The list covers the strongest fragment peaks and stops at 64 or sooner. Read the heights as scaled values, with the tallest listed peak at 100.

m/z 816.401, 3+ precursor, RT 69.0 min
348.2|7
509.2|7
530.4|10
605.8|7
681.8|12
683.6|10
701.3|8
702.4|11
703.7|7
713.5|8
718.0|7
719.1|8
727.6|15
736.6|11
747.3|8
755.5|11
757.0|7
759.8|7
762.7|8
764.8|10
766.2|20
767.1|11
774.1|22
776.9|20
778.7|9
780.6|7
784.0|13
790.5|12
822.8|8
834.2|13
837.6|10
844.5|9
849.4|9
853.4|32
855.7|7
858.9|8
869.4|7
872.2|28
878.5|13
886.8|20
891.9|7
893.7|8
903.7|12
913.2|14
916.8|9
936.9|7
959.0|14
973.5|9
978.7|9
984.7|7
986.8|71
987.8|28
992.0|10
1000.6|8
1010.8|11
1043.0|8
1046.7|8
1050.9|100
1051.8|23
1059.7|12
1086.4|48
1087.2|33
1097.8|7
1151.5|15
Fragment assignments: 348.2 y(3) +AEE, 1046.7 y(9), 790.5 b(8), 903.7 b(9) +I, 1059.7 b(11) +GV, 766.2 b(15)^2, 822.8 b(16)^2 +I, 886.8 b(17)^2 +K, 986.8 b(19)^2 +EA, 1050.9 b(20)^2 +Q, 1086.4 b(21)^2 +A, 530.4 b(11)^2 or y(5)-17
Candidate: STGRTEGTIGVNVEEIKEAQAEE (90%)
Mods: none; Intensity explained: 35%; Bond coverage: 10 of 22; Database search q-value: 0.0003; Taxon: Haloferax volcanii; Stretches of unproven order: S1-T8, G10-V11, N12-E14, E18-A19

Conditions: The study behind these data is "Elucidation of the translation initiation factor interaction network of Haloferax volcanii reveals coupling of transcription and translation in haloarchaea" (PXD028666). organism=Haloferax volcanii. Sample conditions: material: cytoplasmic extract, nickel affinity eluate; extract: His6-tag co-affinity isolation, tryptic digest. Protein digestion was performed with trypsin. The measurements used LTQ Orbitrap Velos as the mass spectrometer and CID for fragmentation. Fragment m/z values are accurate only to about 0.5.